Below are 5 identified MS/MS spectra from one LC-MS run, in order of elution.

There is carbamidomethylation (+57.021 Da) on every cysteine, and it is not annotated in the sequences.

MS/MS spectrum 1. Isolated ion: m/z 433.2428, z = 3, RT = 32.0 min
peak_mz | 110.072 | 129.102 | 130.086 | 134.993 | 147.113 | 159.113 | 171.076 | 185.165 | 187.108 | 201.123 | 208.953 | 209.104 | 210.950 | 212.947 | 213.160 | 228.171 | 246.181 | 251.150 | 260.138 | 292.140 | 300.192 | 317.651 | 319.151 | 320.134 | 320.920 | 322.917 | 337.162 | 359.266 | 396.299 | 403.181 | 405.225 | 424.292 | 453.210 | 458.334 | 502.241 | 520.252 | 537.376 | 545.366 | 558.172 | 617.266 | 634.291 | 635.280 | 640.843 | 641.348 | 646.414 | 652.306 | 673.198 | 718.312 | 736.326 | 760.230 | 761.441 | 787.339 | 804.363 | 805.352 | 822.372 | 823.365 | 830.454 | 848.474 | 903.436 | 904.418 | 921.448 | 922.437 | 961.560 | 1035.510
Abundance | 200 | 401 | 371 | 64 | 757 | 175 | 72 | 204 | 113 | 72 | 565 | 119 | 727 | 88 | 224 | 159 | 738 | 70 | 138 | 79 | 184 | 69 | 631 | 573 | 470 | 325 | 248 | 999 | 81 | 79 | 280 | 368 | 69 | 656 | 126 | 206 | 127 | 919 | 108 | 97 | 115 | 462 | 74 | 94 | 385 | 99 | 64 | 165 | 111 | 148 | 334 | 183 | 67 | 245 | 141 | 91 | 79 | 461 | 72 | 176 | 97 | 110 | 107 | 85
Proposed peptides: {"QAHISDTSVIVK": "99%"}
Chemical formula: C56H96N16O19 | Species: Homo sapiens | Order not fixed by the main ion series: Q1-H3
Fragment annotation: y1 = 147.113 | y2 = 246.181 | y3 = 359.266 | y4 = 458.334 | y5 = 545.366 | y6 = 646.414 | y7 = 761.441 | y8 = 848.474 | y9 = 961.560 | b3 = 337.162 | b6 = 652.306 | y1-H2O = 129.102 | y1-NH3 = 130.086 | y2-H2O = 228.171 | b3-H2O = 319.151 | b3-NH3 = 320.134 | b5-NH3 = 520.252 | b5-H2O++ = 260.138 | b6-H2O = 634.291 | b6-NH3 = 635.280 | b6-H2O++ = 317.651 | b7-NH3 = 736.326 | b8-H2O = 822.372 | b8-NH3 = 823.365 | b9-H2O = 921.448 | b10-NH3 = 1035.510 | internal SV-CO = 159.113 | internal VI-CO = 185.165 | internal SV = 187.108 | internal IS = 201.123 | internal AH = 209.104 | internal VI = 213.160 | internal HI = 251.150 | internal SVI = 300.192 | internal DTSV = 403.181 | internal HISD = 453.210 | imm H = 110.072

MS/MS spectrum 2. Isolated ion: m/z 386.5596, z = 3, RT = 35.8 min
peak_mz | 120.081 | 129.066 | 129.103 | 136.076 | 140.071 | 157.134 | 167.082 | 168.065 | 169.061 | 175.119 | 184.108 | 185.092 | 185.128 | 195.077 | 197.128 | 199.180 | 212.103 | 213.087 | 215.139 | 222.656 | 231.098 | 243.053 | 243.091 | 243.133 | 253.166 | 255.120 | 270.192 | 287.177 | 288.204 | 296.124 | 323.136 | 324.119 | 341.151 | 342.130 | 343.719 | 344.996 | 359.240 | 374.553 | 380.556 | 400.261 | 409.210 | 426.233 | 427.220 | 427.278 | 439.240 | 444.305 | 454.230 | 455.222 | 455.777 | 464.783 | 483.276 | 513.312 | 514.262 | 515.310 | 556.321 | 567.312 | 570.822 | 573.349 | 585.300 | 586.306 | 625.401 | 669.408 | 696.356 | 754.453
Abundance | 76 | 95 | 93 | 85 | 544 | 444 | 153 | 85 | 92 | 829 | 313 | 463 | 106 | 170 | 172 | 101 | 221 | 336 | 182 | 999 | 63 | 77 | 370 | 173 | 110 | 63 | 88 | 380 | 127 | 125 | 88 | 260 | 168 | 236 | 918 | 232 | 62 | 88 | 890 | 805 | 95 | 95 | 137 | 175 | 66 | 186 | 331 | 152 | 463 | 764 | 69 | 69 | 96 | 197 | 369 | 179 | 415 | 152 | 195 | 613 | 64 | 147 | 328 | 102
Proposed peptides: {"QTEIIELRR": "99%"}
Chemical formula: C49H88N16O16 | Species: Homo sapiens | Order not fixed by the main ion series: L7-R8
Fragment annotation: y1 = 175.119 | y3 = 444.305 | y3++ = 222.656 | y4 = 573.349 | y4++ = 287.177 | y5++ = 343.719 | y6++ = 400.261 | y7++ = 464.783 | y8++ = 515.310 | y3-NH3 = 427.278 | y4-NH3 = 556.321 | y5-NH3 = 669.408 | y7-H2O++ = 455.777 | b2-H2O = 212.103 | b2-NH3 = 213.087 | b3-NH3 = 342.130 | b4-H2O = 454.230 | b5-H2O = 567.312 | b6-H2O = 696.356 | b8-H2O++ = 483.276 | p-H2O+++ = 380.556 | internal EI-CO = 215.139 | internal TE = 231.098 | internal EI = 243.133 | internal LR = 270.192

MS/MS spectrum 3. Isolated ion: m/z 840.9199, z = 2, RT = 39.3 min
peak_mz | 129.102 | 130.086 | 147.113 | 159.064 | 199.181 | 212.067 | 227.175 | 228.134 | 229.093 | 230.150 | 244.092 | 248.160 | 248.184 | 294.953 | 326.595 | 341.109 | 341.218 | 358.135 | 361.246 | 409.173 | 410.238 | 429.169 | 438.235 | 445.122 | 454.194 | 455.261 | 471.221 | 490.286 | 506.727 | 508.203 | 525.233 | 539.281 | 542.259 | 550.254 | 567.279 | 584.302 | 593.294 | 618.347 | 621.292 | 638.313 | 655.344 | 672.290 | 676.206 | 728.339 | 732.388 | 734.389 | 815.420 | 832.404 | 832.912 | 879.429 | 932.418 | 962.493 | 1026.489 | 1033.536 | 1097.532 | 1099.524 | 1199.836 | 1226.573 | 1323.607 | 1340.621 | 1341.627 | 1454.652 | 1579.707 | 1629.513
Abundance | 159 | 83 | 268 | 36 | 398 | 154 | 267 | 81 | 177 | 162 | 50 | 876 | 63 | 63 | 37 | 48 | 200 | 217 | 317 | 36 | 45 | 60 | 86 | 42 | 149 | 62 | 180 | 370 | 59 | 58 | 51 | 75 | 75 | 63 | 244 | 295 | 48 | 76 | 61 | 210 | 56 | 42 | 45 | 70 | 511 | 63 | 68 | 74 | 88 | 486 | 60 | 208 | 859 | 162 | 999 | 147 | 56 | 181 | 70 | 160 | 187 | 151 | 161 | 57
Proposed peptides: {"ILNNEAFM[Oxidation]NQEITK": "99%"}
Chemical formula: C72H117N19O25S | Species: Homo sapiens | Order not fixed by the main ion series: none
Fragment annotation: y1 = 147.113 | y2 = 248.160 | y3 = 361.246 | y4 = 490.286 | y5 = 618.347 | y6 = 732.388 | y7 = 879.429 | y8 = 1026.489 | y9 = 1097.532 | y10 = 1226.573 | y11 = 1340.621 | y12 = 1454.652 | b2 = 227.175 | b3 = 341.218 | b4 = 455.261 | b5 = 584.302 | b6 = 655.344 | y1-H2O = 129.102 | y1-NH3 = 130.086 | y2-H2O = 230.150 | y7-CH4SO = 815.420 | y8-CH4SO = 962.493 | y9-CH4SO = 1033.536 | b4-NH3 = 438.235 | b5-NH3 = 567.279 | b6-NH3 = 638.313 | b8-NH3 = 932.418 | a2 = 199.181 | p-NH3++ = 832.404 | internal LN = 228.134 | internal NN = 229.093 | internal NE = 244.092 | internal NNE = 358.135 | internal LNNE = 471.221 | p-NH3++ iso1 = 832.912 | y11 iso1 = 1341.627

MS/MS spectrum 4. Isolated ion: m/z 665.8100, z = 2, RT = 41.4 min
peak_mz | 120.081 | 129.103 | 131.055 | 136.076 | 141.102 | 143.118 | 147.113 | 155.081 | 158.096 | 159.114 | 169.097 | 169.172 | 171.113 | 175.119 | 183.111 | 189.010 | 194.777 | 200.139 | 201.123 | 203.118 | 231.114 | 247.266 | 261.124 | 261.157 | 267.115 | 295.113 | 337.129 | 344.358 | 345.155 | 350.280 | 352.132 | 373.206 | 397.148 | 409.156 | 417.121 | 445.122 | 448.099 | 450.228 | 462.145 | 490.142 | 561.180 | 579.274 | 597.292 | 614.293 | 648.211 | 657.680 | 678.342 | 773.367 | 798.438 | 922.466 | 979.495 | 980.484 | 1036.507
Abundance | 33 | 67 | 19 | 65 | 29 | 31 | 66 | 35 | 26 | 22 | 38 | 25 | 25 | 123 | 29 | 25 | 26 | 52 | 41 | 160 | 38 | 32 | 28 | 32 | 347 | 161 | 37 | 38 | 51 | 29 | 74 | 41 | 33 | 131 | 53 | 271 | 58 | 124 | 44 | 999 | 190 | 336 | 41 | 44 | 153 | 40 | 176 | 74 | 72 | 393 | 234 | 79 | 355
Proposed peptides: {"M[Oxidation]FGGPFVESSTR": "99%"}
Chemical formula: C58H87N15O19S | Species: Homo sapiens | Order not fixed by the main ion series: M1-F2, P5-F6, S9-T11
Fragment annotation: y1 = 175.119 | y4 = 450.228 | y5 = 579.274 | y6 = 678.342 | y8 = 922.466 | y9 = 979.495 | y10 = 1036.507 | b2 = 295.113 | b3 = 352.132 | b4 = 409.156 | b2-CH4SO = 231.114 | b4-CH4SO = 345.155 | a2 = 267.115 | internal GP = 155.081 | imm F = 120.081

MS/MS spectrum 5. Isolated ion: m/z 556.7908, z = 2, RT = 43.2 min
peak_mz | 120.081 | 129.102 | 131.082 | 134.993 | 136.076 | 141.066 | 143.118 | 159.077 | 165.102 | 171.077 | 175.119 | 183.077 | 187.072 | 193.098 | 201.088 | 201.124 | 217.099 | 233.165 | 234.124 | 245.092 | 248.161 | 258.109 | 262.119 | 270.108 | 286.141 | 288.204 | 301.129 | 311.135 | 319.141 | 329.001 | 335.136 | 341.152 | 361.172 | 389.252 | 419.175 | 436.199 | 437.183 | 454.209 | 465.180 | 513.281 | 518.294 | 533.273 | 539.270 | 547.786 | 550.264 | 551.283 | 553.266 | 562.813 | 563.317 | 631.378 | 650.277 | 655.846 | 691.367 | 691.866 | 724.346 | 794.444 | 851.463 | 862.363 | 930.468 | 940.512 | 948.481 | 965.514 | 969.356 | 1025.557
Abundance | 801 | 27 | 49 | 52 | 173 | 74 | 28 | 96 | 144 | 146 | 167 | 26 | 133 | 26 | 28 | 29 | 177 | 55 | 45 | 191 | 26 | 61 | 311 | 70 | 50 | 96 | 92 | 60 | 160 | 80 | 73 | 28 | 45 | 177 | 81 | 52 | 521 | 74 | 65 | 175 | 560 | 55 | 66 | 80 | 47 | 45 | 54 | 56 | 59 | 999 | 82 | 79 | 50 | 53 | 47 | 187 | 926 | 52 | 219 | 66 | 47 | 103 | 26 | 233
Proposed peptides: {"[Carbamyl]-FAGYIETLR": "99%"}
Chemical formula: C51H77N13O15 | Species: Homo sapiens | Order not fixed by the main ion series: F1-A2
Fragment annotation: y1 = 175.119 | y2 = 288.204 | y3 = 389.252 | y4 = 518.294 | y5 = 631.378 | y6 = 794.444 | y7 = 851.463 | b2 = 262.119 | b3 = 319.141 | b3-H2O = 301.129 | a2 = 234.124 | p-H2O++ = 547.786 | imm F = 120.081 | imm Y = 136.076

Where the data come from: This sample is of Homo sapiens origin. Fragmentation = HCD.